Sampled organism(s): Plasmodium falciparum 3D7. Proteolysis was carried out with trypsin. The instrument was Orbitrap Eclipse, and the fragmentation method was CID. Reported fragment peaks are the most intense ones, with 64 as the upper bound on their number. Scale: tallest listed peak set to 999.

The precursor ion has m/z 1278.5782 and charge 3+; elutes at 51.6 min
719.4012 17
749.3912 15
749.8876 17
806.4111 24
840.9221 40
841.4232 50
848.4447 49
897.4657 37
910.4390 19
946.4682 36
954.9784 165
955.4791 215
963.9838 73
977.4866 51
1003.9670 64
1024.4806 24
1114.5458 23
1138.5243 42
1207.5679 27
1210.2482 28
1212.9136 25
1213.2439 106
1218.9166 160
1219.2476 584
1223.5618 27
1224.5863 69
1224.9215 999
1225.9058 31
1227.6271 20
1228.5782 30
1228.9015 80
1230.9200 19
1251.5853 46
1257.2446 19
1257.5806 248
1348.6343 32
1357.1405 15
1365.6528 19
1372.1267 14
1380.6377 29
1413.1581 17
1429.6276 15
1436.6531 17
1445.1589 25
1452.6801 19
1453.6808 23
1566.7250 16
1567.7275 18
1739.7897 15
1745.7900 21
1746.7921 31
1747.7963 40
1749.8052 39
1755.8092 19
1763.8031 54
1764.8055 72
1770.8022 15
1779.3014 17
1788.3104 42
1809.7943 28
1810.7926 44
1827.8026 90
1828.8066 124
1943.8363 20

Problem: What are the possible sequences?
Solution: [+304.2071]-NSNVEEHLRNNS[+79.9663]IDM[+15.9949]NNSNINNYTNQQTR (confidence 99%)

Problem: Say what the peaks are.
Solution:
- b14-98(2+)+i, 955.4791
- b14-98(2+), 954.9784
- y15+i, 1828.8066
- y15, 1827.8026
- y15-64+i, 1764.8055
- b14(2+), 1003.9670
- y15-64, 1763.8031
- b6, 977.4866
- b12-98(2+)+i, 841.4232
- b5, 848.4447
- y15-17, 1810.7926
- y9, 1138.5243
- b12-98(2+), 840.9221
- b13-98(2+), 897.4657
- y11-17, 1348.6343
- y15-18, 1809.7943
- b11(2+), 806.4111
- y8, 1024.4806
- y12+i, 1453.6808
- b7, 1114.5458
- b8, 1227.6271
- y7, 910.4390
- prec-64(3+), 1257.2446
- y11, 1365.6528
- y12, 1452.6801
- y13+i, 1567.7275
- b10(2+)+i, 749.8876
- b4, 719.4012
- y13, 1566.7250
- b10(2+), 749.3912

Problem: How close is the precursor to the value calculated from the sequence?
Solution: That is an error of -0.5 ppm, since the calculated m/z is 1278.5788.

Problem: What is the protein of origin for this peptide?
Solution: Asparagine-rich protein (P04931), residues 57 to 85 (not unique: other genes encoding it, 1).

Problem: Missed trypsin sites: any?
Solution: It contains 1, located after R9.

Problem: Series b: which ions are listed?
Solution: b4, b5, b6, b7, b8, b10, b11 and b14.